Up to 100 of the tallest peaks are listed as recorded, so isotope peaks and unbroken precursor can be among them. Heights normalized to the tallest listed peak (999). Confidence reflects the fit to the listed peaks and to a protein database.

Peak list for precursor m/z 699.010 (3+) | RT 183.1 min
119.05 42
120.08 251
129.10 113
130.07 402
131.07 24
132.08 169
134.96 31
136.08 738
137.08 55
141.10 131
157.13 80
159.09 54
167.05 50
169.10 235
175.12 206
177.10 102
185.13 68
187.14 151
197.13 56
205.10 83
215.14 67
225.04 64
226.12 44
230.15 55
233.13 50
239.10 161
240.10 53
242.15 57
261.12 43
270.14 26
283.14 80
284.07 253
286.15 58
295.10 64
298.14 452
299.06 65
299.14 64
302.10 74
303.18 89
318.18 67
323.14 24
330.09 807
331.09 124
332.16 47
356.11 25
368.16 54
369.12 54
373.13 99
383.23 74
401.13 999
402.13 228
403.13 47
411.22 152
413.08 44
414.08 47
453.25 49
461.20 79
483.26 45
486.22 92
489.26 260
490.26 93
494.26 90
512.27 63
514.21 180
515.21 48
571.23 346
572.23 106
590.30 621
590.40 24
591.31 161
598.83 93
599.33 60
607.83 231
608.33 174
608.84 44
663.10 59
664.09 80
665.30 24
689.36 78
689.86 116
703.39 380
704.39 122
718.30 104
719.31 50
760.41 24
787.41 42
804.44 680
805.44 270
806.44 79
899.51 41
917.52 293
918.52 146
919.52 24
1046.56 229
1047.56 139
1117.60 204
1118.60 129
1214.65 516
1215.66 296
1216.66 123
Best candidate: C[+39.9949]WALGFYPAEITLTWQR, probability 0.75
Measured neutral mass: 2094.008 Da
Annotation:
m/z 401.13: b3
m/z 330.09: b2
m/z 136.08: Imm-Y
m/z 804.44: y6
m/z 590.30: y4
m/z 1214.65: y10
m/z 298.14: internal PAE
m/z 703.39: y5
m/z 571.23: b5
m/z 1215.66: y10 13C
m/z 917.52: y7
m/z 805.44: y6 13C
m/z 489.26: y3
m/z 120.08: Imm-F
m/z 169.10: internal PA
m/z 607.83: y10++
m/z 1046.56: y8
m/z 402.13: b3 13C
m/z 175.12: y1
m/z 1117.60: y9
m/z 514.21: b4
m/z 608.33: y10++ 13C
m/z 591.31: y4 13C
m/z 411.22: internal PAEI
m/z 187.14: internal IT-CO
m/z 918.52: y7 13C
m/z 1047.56: y8 13C
m/z 141.10: internal PA-CO
m/z 1118.60: y9 13C
m/z 331.09: b2 13C
m/z 1216.66: y10 13C2
m/z 704.39: y5 13C
m/z 689.86: y11++ 13C
m/z 572.23: b5 13C
m/z 718.30: b6
m/z 177.10: internal GF-CO
m/z 373.13: a3
m/z 598.83: y10-H2O++
m/z 490.26: y3 13C
m/z 486.22: a4
m/z 303.18: y2
m/z 205.10: internal GF
m/z 157.13: internal AL-CO
m/z 461.20: internal YPAE
m/z 806.44: y6 13C2
m/z 689.36: y11++
m/z 302.10: a2
m/z 185.13: internal AL
m/z 318.18: internal LGF
m/z 215.14: internal IT
m/z 299.14: internal PAE 13C
m/z 512.27: internal PAEIT
m/z 599.33: y10-H2O++ 13C
m/z 286.15: y2-NH3
m/z 242.15: internal ALG
m/z 197.13: internal IT-H2O
m/z 137.08: Imm-Y 13C
m/z 368.16: internal GFY
m/z 159.09: Imm-W
m/z 233.13: internal YP-CO
m/z 515.21: b4 13C
m/z 332.16: internal YPA
m/z 608.84: y10++ 13C2
m/z 261.12: internal YP
m/z 787.41: y6-NH3
m/z 899.51: y7-H2O
m/z 919.52: y7 13C2

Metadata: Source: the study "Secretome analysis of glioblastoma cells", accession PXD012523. The sample was obtained from Homo sapiens. The sample: strain: LN308 glioblastoma cell line; material: conditioned medium (secretome); medium: serum-free DMEM; extract: ethanol-precipitated proteins, tryptic digest. Protease for the digest: trypsin. The measurements used Q Exactive as the mass spectrometer and HCD for fragmentation.